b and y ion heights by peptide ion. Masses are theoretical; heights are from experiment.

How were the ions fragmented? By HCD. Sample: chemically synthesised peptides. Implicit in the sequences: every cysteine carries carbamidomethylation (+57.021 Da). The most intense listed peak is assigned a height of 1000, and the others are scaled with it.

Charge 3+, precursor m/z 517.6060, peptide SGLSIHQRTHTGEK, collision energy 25
<pre>
145.061 | 80 b2
147.113 | 130 y1
258.145 | 120 b3
276.155 | 40 y2
345.177 | 60 b4
414.720 | 30 y7^2+
440.243 | 50 b8^2+
478.749 | 160 y8^2+
547.279 | 420 y9^2+
603.821 | 270 y10^2+
638.331 | 130 b12^2+
647.337 | 1000 y11^2+
702.853 | 380 b13^2+
703.879 | 260 y12^2+
723.378 | 40 b7
732.389 | 150 y13^2+
</pre>

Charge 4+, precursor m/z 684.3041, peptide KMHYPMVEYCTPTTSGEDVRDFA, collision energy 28
<pre>
199.104 | 183 b3^2+
237.123 | 85 y2
260.143 | 42 b2
329.163 | 56 b5^2+
394.683 | 352 b6^2+
397.202 | 155 b3
426.198 | 56 y7^2+
444.217 | 521 b7^2+
454.709 | 56 y8^2+
498.225 | 99 y9^2+
508.251 | 409 y4
508.738 | 591 b8^2+
546.909 | 127 b13^3+
548.749 | 70 y10^2+
560.265 | 352 b4
590.270 | 451 b9^2+
607.320 | 761 y5
647.799 | 240 y12^2+
670.285 | 507 b10^2+
698.323 | 113 y13^2+
720.809 | 944 b11^2+
722.347 | 986 y6
788.358 | 211 b6
819.859 | 282 b13^2+
851.389 | 394 y7
870.383 | 99 b14^2+
887.427 | 240 b7
908.411 | 1000 y8
995.443 | 620 y9
1016.469 | 211 b8
1096.491 | 310 y10
1179.533 | 113 b9
1294.591 | 85 y12
</pre>

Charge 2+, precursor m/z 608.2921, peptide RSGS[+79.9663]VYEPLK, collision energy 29
<pre>
147.113 | 490 y1
244.140 | 50 b2
260.197 | 90 y2
301.162 | 30 b3
357.250 | 1000 y3
430.171 | 30 b7^2+
468.160 | 30 b4
478.697 | 50 b8^2+
486.292 | 80 y4
567.229 | 20 b5
649.356 | 60 y5
730.292 | 140 b6
748.424 | 80 y6
859.335 | 880 b7
1069.471 | 230 b9
</pre>

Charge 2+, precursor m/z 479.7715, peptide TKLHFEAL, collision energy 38
<pre>
132.102 | 1000 y1
203.139 | 410 y2
230.150 | 150 b2
240.650 | 50 b4^2+
314.184 | 90 b5^2+
343.234 | 80 b3
378.706 | 110 b6^2+
480.293 | 370 b4
616.309 | 80 y5
627.361 | 170 b5
729.393 | 50 y6
756.404 | 80 b6
827.441 | 80 b7
</pre>

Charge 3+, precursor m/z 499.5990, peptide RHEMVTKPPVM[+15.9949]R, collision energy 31
<pre>
175.119 | 50 y1
212.109 | 20 b3^2+
259.641 | 60 y4^2+
277.629 | 80 b4^2+
294.167 | 40 b2
308.168 | 900 y5^2+
327.163 | 60 b5^2+
372.215 | 30 y6^2+
377.687 | 60 b6^2+
421.223 | 20 y3
423.210 | 120 b3
441.734 | 60 b7^2+
490.261 | 170 b8^2+
518.276 | 350 y4
537.794 | 20 y9^2+
554.250 | 240 b4
615.328 | 1000 y5
653.319 | 380 b5
670.844 | 20 y11^2+
743.423 | 60 y6
754.366 | 400 b6
844.471 | 50 y7
882.461 | 470 b7
</pre>

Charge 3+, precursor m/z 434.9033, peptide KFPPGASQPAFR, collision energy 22
<pre>
175.119 | 20 y1
245.642 | 250 y4^2+
276.171 | 70 b2
299.671 | 50 b6^2+
322.187 | 20 y2
343.187 | 60 b7^2+
373.223 | 30 b3
393.224 | 60 y3
407.216 | 40 b8^2+
465.743 | 20 y9^2+
490.277 | 1000 y4
514.270 | 60 y10^2+
527.298 | 120 b5
598.335 | 200 b6
618.336 | 50 y5
685.367 | 70 b7
705.368 | 20 y6
813.425 | 50 b8
</pre>

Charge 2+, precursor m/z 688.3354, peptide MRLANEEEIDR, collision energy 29
<pre>
175.119 | 1000 y1
288.149 | 140 b2
290.146 | 60 y2
401.233 | 20 b3
403.230 | 240 y3
472.270 | 20 b4
487.224 | 30 b8^2+
532.273 | 200 y4
586.313 | 60 b5
622.815 | 70 y10^2+
661.315 | 220 y5
715.356 | 170 b6
790.358 | 70 y6
844.398 | 190 b7
904.401 | 150 y7
973.441 | 420 b8
975.438 | 220 y8
1086.525 | 140 b9
1088.522 | 420 y9
1201.552 | 850 b10
</pre>

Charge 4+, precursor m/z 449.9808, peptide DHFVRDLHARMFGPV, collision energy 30
<pre>
118.086 | 40 y1
215.139 | 170 y2
253.093 | 160 b2
385.683 | 40 b6^2+
400.162 | 20 b3
416.551 | 50 b10^3+
442.225 | 30 b7^2+
460.231 | 60 b11^3+
509.254 | 210 b12^3+
510.754 | 20 b8^2+
528.261 | 1000 b13^3+
624.323 | 20 b10^2+
689.844 | 20 b11^2+
770.358 | 40 b6
791.888 | 40 b13^2+
</pre>

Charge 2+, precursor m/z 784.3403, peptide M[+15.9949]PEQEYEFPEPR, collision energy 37
<pre>
175.119 | 130 y1
245.095 | 140 b2
272.172 | 1000 y2
374.138 | 90 b3
401.214 | 20 y3
498.267 | 350 y4
502.197 | 20 b4
631.239 | 20 b5
645.336 | 390 y5
774.378 | 190 y6
937.441 | 330 y7
1066.484 | 190 y8
1194.543 | 200 y9
1323.585 | 110 y10
1420.638 | 50 y11
</pre>

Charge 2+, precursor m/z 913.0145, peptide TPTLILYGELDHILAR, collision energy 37
<pre>
175.119 | 190 y1
199.108 | 350 b2
246.156 | 50 y2
300.155 | 290 b3
359.240 | 90 y3
413.239 | 420 b4
472.324 | 90 y4
526.324 | 160 b5
593.814 | 30 y10^2+
609.383 | 1000 y5
639.408 | 50 b6
724.410 | 60 y6
837.494 | 140 y7
966.537 | 80 y8
1023.558 | 460 y9
1186.621 | 560 y10
1299.706 | 560 y11
1412.790 | 190 y12
1525.874 | 50 y13
</pre>